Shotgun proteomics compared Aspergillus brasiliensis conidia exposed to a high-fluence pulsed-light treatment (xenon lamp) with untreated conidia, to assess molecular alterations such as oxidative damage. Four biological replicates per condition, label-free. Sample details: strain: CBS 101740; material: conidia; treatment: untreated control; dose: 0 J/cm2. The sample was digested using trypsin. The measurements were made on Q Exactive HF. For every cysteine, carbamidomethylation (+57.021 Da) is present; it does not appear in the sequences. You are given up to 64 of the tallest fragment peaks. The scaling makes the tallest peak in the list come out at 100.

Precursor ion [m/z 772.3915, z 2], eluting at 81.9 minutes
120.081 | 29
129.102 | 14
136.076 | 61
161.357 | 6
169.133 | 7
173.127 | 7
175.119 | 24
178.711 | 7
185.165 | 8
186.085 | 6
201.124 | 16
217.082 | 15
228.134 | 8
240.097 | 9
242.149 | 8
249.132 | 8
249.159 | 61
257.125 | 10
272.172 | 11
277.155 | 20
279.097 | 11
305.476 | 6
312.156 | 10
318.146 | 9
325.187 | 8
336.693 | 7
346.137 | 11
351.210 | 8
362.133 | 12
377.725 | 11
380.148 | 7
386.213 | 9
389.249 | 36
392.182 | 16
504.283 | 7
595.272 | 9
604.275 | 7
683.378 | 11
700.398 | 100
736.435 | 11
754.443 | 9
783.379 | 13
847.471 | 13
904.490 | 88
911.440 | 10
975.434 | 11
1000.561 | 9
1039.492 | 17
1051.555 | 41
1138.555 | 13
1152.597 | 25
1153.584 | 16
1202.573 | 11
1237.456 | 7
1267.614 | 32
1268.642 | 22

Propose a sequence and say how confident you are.
LYDTFGFPVDLTR
Match probability: 99%

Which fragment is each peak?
[(120.081, "imm(F)"), (136.076, "imm(Y)"), (175.119, "y1"), (217.082, "int DT"), (249.159, "a2"), (277.155, "b2"), (279.097, "int YD"), (312.156, "int PVD"), (362.133, "int YDT-18"), (380.148, "int YDT"), (389.249, "y3"), (392.182, "b3"), (504.283, "y4"), (683.378, "y6-17"), (700.398, "y6"), (847.471, "y7"), (904.490, "y8"), (1051.555, "y9"), (1152.597, "y10"), (1267.614, "y11"), (1268.642, "b11")]
Further peaks fit a co-eluting peptide: QGALISLAM(ox)VLVQQNEAM(ox)NPR/3 at m/z 772.40, with b3 257.125, y2 272.172, y3 386.213, b8 754.443, y8 975.434